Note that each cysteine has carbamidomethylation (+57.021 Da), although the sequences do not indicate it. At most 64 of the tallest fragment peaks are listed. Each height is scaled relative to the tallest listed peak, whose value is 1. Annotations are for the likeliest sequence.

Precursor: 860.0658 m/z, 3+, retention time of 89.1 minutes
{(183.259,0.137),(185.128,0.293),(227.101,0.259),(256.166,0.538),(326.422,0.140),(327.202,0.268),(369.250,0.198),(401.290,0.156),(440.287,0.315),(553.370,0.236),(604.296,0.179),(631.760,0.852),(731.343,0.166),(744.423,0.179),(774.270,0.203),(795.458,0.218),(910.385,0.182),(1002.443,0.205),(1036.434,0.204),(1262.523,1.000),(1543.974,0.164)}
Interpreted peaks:
1036.434,y8
1262.523,y10 +PE
631.760,y10++
185.128,b2 +LA
256.166,b3 +A
369.250,b4 +L
440.287,b5 +A
553.370,b6 +L
227.101,internal PE
327.202,internal AALA
Interpretation: LAALALASSENSSTPEECEEVNEK
Confidence: 0.90
Elemental formula: C105H172N28O45S | Calculated monoisotopic mass: 2577.1752 Da | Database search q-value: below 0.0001 | Protein: Nucleolar protein 56 (Nop56, Q9D6Z1) | Location: 454-477 | Protein's organism: Mus musculus | Measured neutral mass: 2577.176 Da | Residues whose order the peaks leave open: L1-A2, A7-T14, P15-E16, E17-K24

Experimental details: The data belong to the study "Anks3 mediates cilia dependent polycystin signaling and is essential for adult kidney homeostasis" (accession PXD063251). The sample originates from Mus musculus. Experimental condition: strain: Pkd1 flox/flox; Pax8rtTA; TetOCre; material: primary kidney cell culture; extract: anti-Anks3 immunoprecipitate, 75 kDa gel band. Digestion enzyme: trypsin. Data acquired on Q Exactive Plus.